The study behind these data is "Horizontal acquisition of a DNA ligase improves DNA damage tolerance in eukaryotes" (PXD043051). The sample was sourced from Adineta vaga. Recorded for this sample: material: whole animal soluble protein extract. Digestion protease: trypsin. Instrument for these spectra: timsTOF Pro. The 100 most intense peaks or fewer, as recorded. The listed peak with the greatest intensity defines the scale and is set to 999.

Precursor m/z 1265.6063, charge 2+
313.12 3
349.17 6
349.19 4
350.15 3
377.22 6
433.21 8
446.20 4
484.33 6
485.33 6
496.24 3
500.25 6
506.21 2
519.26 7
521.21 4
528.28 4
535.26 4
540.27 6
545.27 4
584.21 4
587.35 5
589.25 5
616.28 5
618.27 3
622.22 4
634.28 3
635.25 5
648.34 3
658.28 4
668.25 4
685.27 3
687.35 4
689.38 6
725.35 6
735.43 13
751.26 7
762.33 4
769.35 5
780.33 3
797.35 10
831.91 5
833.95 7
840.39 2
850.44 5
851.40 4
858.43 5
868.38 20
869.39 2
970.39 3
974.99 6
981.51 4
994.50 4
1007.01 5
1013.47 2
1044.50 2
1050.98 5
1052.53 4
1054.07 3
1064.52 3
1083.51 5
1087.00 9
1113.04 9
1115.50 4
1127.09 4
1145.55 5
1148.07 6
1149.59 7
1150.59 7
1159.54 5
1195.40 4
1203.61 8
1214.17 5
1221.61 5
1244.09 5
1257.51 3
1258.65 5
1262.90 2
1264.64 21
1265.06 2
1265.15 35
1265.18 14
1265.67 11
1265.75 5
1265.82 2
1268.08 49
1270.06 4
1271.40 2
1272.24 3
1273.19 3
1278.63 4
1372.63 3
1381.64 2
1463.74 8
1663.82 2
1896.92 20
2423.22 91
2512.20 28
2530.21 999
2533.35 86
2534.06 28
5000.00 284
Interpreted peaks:
mz,ion
484.33,y4
735.43,y6 +NH
850.44,y7 +D
981.51,y8 +M
1052.53,y9 +A
1149.59,y10 +P
1278.63,y11 +E
831.91,y15^2+
1896.92,y17 +YA
519.26,b5
634.28,b6 +D
797.35,b7 +Y
868.38,b8 +A
1381.64,b13
687.35,y12-H2O^2+
858.43,y16-H2O^2+
616.28,b6-H2O
780.33,b7-NH3
769.35,a7
840.39,a8
2530.21,p
869.39,b8 iso1
1150.59,y10 iso1
Ranking:
1. NSFGLDYAPSSIEPAMDNHPVIR, 60%
2. another sequence or form, 40%
Precursor neutral mass: 2529.198 Da